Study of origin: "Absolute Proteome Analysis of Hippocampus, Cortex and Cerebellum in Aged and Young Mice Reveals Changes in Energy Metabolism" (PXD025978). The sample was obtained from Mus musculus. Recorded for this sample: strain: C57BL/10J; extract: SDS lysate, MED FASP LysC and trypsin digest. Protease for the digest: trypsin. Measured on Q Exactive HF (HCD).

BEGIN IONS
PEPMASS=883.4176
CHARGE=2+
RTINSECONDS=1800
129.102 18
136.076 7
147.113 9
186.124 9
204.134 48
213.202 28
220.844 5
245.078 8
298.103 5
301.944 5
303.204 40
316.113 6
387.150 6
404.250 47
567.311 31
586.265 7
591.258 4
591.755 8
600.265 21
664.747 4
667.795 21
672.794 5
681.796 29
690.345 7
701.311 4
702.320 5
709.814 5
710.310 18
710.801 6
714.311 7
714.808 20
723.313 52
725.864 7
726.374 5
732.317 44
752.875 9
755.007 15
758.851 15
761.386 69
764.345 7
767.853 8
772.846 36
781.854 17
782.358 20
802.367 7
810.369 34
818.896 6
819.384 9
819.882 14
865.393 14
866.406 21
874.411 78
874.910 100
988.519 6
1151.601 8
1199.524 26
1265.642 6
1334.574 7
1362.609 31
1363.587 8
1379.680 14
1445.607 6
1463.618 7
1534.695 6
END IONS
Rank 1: EDAANNYARGHYTVGK
Match confidence: very strong
Modified residues: none; Molecular formula: C75H112N24O26; Calculated mass: 1764.8180 Da; Mass error: +1.5 ppm; Share of listed intensity explained: 74%; Backbone bonds with an ion: 13 of 15; Species: Mus musculus
Fragment matches:
- 129.10: y1-H2O
- 136.08: imm Y
- 147.11: y1
- 186.12: y2-H2O
- 204.13: y2
- 245.08: b2
- 298.10: b3-H2O
- 303.20: y3
- 316.11: b3
- 387.15: b4
- 404.25: y4
- 567.31: y5
- 591.26: b11-H2O^2+
- 591.76: b11-NH3^2+
- 600.27: b11^2+
- 672.79: b12-H2O^2+
- 681.80: b12^2+
- 690.35: y12^2+
- 723.31: b13-H2O^2+
- 725.86: y13^2+
- 732.32: b13^2+
- 752.88: y14-NH3^2+
- 761.39: y7
- 772.85: b14-H2O^2+
- 781.85: b14^2+
- 782.36: b14^2+ isotope
- 810.37: b15^2+
- 818.90: y15^2+
- 874.41: prec-H2O^2+
- 874.91: prec-NH3^2+
- 988.52: y9
- 1151.60: y10
- 1199.52: b11
- 1265.64: y11
- 1379.68: y12
- 1445.61: b13-H2O
- 1463.62: b13